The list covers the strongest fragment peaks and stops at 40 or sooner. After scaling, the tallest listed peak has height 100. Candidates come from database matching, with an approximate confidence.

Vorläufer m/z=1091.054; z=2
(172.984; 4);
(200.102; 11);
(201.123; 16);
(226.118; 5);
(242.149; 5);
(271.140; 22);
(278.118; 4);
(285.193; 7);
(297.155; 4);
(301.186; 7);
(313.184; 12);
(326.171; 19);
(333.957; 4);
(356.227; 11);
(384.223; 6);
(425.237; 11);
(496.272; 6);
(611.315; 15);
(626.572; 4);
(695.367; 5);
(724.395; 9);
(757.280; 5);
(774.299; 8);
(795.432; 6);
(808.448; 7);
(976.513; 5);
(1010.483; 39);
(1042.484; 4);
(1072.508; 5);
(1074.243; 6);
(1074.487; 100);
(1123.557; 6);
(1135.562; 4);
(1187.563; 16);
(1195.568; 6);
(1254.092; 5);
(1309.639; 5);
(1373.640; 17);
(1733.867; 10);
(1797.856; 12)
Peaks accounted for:
mz,ion
200.102,b3
226.118,PAG internal
242.149,GAI internal
301.186,y3
313.184,b4
326.171,PLD internal
356.227,a5
384.223,b5
425.237,PLDV internal
611.315,PLDVW internal
724.395,PLDVWI internal
808.448,b9
976.513,b10-H2O
1010.483,y11-CH4SO
1074.487,y11
1187.563,y12
1309.639,y13-CH4SO
1373.640,y13
1733.867,b18-H2O
1797.856,y17
Likeliest peptide: AGAIAPLDVWIPAGNTGM(ox)EPGK 0.90
Formula: C97H153N25O30S | Explained intensity: 71% | Protein match: 60S acidic ribosomal protein P0 (ASPBRDRAFT_120598, A0A1L9UU18) | Protein positions: 111-132 | Organism: Aspergillus brasiliensis | Observed mass: 2180.093 Da | Residues the ladder does not order: A1-A3, P6-V9, P12-E19, P20-K22

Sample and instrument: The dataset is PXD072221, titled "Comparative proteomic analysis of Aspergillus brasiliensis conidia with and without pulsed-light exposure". The sample was taken from Aspergillus brasiliensis CBS 101740. Sample details: strain: CBS 101740; material: conidia; treatment: pulsed light; dose: 1.24 J/cm2. The digestion used trypsin. Spectra were acquired on Q Exactive HF.